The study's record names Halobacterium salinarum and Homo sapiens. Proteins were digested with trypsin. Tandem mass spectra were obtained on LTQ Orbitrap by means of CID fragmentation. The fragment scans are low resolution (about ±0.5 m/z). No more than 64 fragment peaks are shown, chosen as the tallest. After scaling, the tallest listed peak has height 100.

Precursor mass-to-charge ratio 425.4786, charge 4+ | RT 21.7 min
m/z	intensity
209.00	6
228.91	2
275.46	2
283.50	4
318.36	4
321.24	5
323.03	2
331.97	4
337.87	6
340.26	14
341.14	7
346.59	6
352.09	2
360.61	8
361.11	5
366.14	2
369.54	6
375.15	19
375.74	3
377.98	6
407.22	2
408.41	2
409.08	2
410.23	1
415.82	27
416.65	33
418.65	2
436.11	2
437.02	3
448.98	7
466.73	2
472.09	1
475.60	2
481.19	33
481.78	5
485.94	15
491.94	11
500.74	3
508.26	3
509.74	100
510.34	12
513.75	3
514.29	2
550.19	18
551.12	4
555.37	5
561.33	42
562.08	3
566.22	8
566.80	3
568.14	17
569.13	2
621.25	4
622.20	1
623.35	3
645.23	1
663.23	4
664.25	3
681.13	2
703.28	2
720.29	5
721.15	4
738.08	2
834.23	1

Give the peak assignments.
ion	m/z
y10³⁺	340.26
y7²⁺	375.15
y8-H2O²⁺ or y12³⁺	415.82
y9²⁺	481.19
y14-H2O³⁺	485.94
y14³⁺	491.94
y10²⁺	509.74
b5-H2O	550.19
y5	555.37
b5	568.14
b5+i	569.13
y12²⁺	623.35
b7-H2O	720.29

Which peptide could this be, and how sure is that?
QPEVNIGLVGHVDHGK (prob. 99%)

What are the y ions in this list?
y5, y7, y9, y10, y12 and y14.